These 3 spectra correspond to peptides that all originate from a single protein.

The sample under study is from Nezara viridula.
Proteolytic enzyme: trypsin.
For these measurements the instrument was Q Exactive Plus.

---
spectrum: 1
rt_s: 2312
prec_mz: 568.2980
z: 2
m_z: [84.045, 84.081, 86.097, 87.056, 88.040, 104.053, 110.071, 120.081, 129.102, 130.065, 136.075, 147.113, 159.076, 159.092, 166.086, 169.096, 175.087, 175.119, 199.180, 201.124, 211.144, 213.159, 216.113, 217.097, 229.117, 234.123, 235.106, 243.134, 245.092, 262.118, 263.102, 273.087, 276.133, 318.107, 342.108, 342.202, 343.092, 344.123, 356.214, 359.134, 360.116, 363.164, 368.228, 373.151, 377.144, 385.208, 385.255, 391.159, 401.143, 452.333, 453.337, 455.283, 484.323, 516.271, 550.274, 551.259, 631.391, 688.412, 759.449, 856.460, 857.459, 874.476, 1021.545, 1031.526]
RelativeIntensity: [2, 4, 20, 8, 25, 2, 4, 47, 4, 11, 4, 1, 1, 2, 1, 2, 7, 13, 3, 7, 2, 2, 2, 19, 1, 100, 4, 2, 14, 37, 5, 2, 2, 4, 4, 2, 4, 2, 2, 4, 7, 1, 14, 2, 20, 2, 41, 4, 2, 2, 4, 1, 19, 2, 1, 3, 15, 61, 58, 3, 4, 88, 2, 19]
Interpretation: NFDAGFVPLR (0.99)
What each peak is: 86.097 = immonium L/I; 87.056 = a1; 88.040 = immonium D; 120.081 = immonium F; 175.119 = y1; 211.144 = int(PL); 234.123 = a2; 235.106 = int(FD-CO); 245.092 = b2-NH3; 262.118 = b2; 263.102 = int(FD); 276.133 = int(AGF); 359.134 = b3-H2O; 360.116 = b3-NH3; 368.228 = y3-NH3; 377.144 = b3; 385.255 = y3; 391.159 = int(FDAG); 484.323 = y4; 631.391 = y5; 688.412 = y6; 759.449 = y7; 856.460 = y8-H2O; 874.476 = y8; 1021.545 = y9

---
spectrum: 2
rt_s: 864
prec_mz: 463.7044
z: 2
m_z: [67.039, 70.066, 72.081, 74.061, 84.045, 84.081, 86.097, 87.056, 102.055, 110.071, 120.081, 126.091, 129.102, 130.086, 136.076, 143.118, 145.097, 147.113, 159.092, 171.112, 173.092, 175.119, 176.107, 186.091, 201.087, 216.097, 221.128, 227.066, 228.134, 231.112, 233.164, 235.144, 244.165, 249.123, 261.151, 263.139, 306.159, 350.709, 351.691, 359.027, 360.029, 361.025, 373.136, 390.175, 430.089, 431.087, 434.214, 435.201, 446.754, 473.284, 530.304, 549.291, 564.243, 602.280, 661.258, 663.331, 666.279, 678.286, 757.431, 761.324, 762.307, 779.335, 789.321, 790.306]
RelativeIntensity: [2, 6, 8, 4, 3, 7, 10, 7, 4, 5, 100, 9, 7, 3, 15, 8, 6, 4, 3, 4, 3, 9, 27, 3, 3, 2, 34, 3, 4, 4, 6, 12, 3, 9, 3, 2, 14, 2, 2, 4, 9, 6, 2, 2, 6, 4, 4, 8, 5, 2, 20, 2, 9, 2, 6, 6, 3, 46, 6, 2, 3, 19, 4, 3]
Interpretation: FTNEEMR (0.99)
What each peak is: 74.061 = immonium T; 84.045 = immonium E-H2O; 87.056 = immonium N; 102.055 = immonium E; 120.081 = immonium F; 175.119 = y1; 216.097 = int(TN); 221.128 = a2; 231.112 = b2-H2O; 249.123 = b2; 306.159 = y2; 373.136 = int(NEE); 390.175 = y6^2; 435.201 = y3; 564.243 = y4; 661.258 = y5-NH3; 678.286 = y5; 761.324 = y6-H2O; 762.307 = y6-NH3; 779.335 = y6

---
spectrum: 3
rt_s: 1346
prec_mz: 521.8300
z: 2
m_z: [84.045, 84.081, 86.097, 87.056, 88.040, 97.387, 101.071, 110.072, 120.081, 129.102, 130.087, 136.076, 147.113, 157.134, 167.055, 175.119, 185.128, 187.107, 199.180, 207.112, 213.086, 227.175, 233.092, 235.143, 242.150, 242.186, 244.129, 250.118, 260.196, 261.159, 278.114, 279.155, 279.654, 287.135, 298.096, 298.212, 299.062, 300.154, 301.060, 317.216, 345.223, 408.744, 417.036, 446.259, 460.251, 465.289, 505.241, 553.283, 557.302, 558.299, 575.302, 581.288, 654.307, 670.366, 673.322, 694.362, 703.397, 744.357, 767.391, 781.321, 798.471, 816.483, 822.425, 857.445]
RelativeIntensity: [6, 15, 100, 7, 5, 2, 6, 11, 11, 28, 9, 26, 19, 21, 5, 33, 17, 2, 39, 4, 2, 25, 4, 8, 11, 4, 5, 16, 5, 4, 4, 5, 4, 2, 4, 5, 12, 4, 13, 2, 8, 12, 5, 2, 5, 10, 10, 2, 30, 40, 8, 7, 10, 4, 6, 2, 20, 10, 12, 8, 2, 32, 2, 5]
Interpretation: LLIKEEGLK (0.99)
What each peak is: 84.045 = immonium E-H2O; 84.081 = immonium K-NH3; 86.097 = immonium L/I; 129.102 = y1-H2O; 130.087 = y1-NH3; 147.113 = y1; 199.180 = a2; 227.175 = b2; 242.186 = y2-H2O; 260.196 = y2; 300.154 = int(EGL); 317.216 = y3; 408.744 = y7^2; 446.259 = y4; 465.289 = y8^2; 575.302 = y5; 703.397 = y6; 798.471 = y7-H2O; 816.483 = y7

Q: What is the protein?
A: Methionine aminopeptidase 2 (NEZAVI_LOCUS5968, A0A9P0MH79).

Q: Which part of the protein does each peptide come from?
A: FTNEEMR (134-140), LLIKEEGLK (190-198), NFDAGFVPLR (370-379).

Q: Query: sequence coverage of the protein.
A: Coverage 6% (26/462 residues).